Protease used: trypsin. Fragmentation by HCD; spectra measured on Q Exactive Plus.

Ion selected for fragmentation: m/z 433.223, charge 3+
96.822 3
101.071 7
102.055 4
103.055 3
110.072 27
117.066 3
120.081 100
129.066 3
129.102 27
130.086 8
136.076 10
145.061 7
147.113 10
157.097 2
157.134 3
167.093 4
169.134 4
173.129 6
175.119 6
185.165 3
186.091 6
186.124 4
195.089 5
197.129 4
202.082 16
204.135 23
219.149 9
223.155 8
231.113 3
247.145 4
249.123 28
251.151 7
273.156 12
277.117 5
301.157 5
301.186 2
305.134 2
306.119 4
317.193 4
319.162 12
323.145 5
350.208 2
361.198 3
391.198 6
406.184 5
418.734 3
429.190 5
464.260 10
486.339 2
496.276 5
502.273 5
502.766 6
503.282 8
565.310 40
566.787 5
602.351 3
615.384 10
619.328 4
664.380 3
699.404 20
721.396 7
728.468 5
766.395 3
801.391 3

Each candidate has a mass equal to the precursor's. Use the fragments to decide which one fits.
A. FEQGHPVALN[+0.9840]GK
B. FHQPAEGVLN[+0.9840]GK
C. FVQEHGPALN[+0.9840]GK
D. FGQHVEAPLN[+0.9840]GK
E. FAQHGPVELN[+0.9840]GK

The answer is FEQGHPVALN[+0.9840]GK, option A. Ion matches (b and y): 9 for A, 3 for B, 5 for C, 3 for D and 3 for E.

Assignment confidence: 0.99
Labelled peaks:
mz,ion
101.071,imm Q
102.055,imm E
110.072,imm H
120.081,imm F
129.102,y_1-H2O
130.086,y_1-NH3
147.113,y_1
167.093,int(GH-CO)
169.134,int(PV-CO)
186.124,y_2-H2O
195.089,int(GH)
197.129,int(PV)
204.135,y_2
249.123,a_2
277.117,b_2
319.162,y_3
323.145,int(QGH)
350.208,y_7^2
418.734,y_8^2
496.276,int(PVALN[+0.9840])
502.766,y_10-NH3^2
503.282,y_5
566.787,y_11-H2O^2
602.351,y_6
699.404,y_7